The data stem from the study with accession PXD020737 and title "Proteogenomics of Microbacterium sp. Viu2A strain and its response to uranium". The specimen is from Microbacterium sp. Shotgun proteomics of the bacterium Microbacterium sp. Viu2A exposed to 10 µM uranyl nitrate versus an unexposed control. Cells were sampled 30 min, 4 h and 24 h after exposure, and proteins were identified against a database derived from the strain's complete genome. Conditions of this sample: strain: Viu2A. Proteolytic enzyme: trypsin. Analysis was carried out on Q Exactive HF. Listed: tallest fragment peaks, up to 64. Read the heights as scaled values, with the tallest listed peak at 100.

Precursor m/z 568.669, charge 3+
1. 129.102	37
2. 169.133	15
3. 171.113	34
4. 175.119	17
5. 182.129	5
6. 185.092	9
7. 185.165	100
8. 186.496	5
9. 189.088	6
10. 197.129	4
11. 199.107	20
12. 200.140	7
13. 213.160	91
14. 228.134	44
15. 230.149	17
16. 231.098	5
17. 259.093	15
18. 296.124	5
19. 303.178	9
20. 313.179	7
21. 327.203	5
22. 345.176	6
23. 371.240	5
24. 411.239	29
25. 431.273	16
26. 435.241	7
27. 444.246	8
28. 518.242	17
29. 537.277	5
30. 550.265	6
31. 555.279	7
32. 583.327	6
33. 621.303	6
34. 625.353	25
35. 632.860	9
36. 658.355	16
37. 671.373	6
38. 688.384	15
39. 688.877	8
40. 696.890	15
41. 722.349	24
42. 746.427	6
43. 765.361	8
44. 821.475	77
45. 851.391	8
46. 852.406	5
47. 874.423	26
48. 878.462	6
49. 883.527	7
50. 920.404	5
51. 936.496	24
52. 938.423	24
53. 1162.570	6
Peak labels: a(2) at 185.17, b(2) at 213.16, y(8) at 821.48, int. VQ at 228.13, y(8)²⁺ at 411.24, y(6) at 625.35, y(9) at 936.50, int. TK at 230.15, y(1) at 175.12, y(4) at 431.27, y(13)-NH3²⁺ at 688.38, int. PV-CO at 169.13, y(13)²⁺ at 696.89, y(3) at 303.18, y(12)²⁺ at 632.86, int. VTKD at 444.25, b(8) at 883.53, int. VQ-CO at 200.14, y(6)²⁺ at 313.18, y(14)²⁺ at 746.43, int. TKD at 345.18, y(11)²⁺ at 583.33, int. VQV at 327.20, int. PV at 197.13
Assignment: VLVQVTKDPVGHKGAR
Match confidence: 99%
Molecular formula: C75H130N24O21 | Explained intensity: 63% | Precursor neutral mass: 1702.985 Da
Likely co-fragmented peptide: TPSETADLM[Oxidation]R, 2+, precursor 568.77. Ions: b(2) at 199.11, y(3) at 435.24, y(4) at 550.27, y(5) at 621.30, y(6) at 722.35, y(7) at 851.39, y(8) at 938.42